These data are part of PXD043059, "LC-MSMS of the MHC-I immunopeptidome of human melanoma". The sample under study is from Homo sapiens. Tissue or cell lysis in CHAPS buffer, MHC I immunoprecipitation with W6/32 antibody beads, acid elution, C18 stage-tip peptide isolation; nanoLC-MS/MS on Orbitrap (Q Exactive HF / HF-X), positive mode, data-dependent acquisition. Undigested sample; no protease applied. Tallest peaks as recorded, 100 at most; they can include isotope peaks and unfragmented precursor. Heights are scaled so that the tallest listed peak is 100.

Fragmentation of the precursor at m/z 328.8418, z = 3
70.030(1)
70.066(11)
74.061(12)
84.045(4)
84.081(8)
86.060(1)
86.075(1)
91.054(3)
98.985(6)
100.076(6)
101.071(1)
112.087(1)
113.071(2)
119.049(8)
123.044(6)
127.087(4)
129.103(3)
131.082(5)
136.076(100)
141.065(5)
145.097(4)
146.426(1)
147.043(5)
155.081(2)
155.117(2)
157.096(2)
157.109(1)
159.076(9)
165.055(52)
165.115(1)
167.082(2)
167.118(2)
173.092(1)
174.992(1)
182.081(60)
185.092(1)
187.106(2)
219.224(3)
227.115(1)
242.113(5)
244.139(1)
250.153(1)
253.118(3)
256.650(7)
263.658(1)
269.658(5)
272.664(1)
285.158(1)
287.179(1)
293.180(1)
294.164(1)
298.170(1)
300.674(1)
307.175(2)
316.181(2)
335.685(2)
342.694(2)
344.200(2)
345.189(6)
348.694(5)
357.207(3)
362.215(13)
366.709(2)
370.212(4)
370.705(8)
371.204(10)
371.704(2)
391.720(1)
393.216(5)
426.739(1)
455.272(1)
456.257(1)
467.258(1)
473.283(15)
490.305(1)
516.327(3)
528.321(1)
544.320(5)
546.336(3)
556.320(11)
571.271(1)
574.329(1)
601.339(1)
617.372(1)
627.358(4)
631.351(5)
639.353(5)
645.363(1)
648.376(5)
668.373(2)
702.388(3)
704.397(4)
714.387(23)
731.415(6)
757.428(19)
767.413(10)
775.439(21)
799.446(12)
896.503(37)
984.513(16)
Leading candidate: RSTKTGTAY [firm]
Modified residues: none
Molecular formula: C41H69N13O15
Share of listed intensity explained: 42%
Backbone bonds with an ion: 7 of 8
Species: Homo sapiens
Stretches of unproven order: R1-S2
Fragment assignments: 74.061 -> T immonium, 84.081 -> K-NH3 immonium, 112.087 -> R-NH3 immonium, 136.076 -> Y immonium, 182.081 -> y_1, 227.115 -> b_2-NH3, 244.139 -> b_2, 253.118 -> y_2, 307.175 -> b_6-H2O++, 316.181 -> b_6++, 345.189 -> b_3, 366.709 -> b_7++, 393.216 -> b_8-H2O++, 455.272 -> b_4-H2O, 456.257 -> b_4-NH3, 473.283 -> b_4, 546.336 -> a_5, 556.320 -> b_5-H2O, 574.329 -> b_5, 631.351 -> b_6, 714.387 -> b_7-H2O, 984.513 -> parent